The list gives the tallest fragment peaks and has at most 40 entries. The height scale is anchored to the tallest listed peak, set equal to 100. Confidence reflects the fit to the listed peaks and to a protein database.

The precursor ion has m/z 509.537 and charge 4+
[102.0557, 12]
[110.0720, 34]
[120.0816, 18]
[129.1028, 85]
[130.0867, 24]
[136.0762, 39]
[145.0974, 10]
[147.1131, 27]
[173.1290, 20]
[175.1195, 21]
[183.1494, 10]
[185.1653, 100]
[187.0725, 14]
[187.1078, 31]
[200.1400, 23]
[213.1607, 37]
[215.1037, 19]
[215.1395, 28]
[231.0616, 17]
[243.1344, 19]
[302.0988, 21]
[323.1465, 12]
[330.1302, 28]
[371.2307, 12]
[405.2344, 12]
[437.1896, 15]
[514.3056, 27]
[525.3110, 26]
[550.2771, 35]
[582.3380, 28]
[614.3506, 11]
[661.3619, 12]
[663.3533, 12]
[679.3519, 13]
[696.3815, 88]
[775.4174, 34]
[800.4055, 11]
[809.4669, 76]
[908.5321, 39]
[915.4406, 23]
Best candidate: AKIETAADDVLVINGHQIK, probability 99%
PTMs: none | Calculated mass: 2034.1110 Da | Matched intensity: 80% | Backbone bonds with an ion: 10 of 18 | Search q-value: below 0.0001 | Precursor neutral mass: 2034.119 Da
Marked peaks:
| m/z | ion |
|---|---|
| 185.1653 | VL-CO internal |
| 696.3815 | y_6+ |
| 129.1028 | y_1-H2O+ |
| 809.4669 | y_7+ |
| 908.5321 | y_8+ |
| 213.1607 | VL internal |
| 110.0720 | imm(H) |
| 187.1078 | DV-CO internal |
| 330.1302 | DDV internal |
| 582.3380 | y_5+ |
| 215.1395 | IE-CO internal |
| 147.1131 | y_1+ |
| 525.3110 | y_4+ |
| 130.0867 | y_1-NH3+ |
| 915.4406 | b_9+ |
| 200.1400 | b_2+ |
| 302.0988 | ADD internal |
| 243.1344 | IE internal |
| 215.1037 | DV internal |
| 231.0616 | DD internal |
| 437.1896 | NGHQ internal |
| 187.0725 | AD internal |
| 679.3519 | y_6-NH3+ |
| 102.0557 | imm(E) |
| 405.2344 | y_7++ |
| 323.1465 | GHQ internal |
| 661.3619 | b_13-H2O++ |
| 371.2307 | y_3-NH3+ |
| 614.3506 | b_6+ |
| 800.4055 | b_8+ |

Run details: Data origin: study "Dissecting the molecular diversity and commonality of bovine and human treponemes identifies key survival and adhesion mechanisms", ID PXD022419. Sample conditions: material: cell pellet. Cleavage enzyme: trypsin. Spectrometer: Q Exactive.